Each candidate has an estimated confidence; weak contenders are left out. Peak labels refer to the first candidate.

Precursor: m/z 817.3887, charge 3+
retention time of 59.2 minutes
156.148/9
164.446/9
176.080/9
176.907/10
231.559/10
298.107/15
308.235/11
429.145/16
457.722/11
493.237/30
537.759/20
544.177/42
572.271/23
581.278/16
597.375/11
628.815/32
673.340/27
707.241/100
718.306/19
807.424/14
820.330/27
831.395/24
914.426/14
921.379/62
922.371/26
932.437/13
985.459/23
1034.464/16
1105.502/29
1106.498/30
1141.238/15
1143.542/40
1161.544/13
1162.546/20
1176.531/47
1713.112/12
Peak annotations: 298.107 y2 +C[Trioxidation]K | 429.145 y3 +M | 544.177 y4 +D | 707.241 y5 +Y | 820.330 y6 +I | 921.379 y7 +T | 1034.464 y8 +L | 1105.502 y9 +A | 1176.531 y10 +A | 718.306 b7 | 831.395 b8 +L | 932.437 b9 +T | 1161.544 b12 +AAS | 914.426 b9-18 | 985.459 b10-18 | 1143.542 b12-18 | 1106.498 y9 isotope
Peptide matches:
* TGVEMEALTAASIAALTIYDMC[Trioxidation]K (confidence 90%)
Mods: trioxidation on C22 | Formula: C103H172N24O38S3 | Monoisotopic mass: 2449.1427 Da | Error: +0.7 ppm | Matched intensity: 63% | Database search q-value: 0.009 | From protein: Cyclic pyranopterin monophosphate synthase (moaC, A0A0D8FXC7) | Protein's organism: Ferrimicrobium acidiphilum | Precursor neutral mass: 2449.144 Da

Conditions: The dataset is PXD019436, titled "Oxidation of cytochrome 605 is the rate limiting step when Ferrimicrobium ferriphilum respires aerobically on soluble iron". This sample is of Ferrimicrobium acidiphilum DSM 19497 origin. Sample details: strain: DSM 19497; material: cells. Protein cleavage by trypsin. Fragmentation: HCD; instrument: Orbitrap Fusion.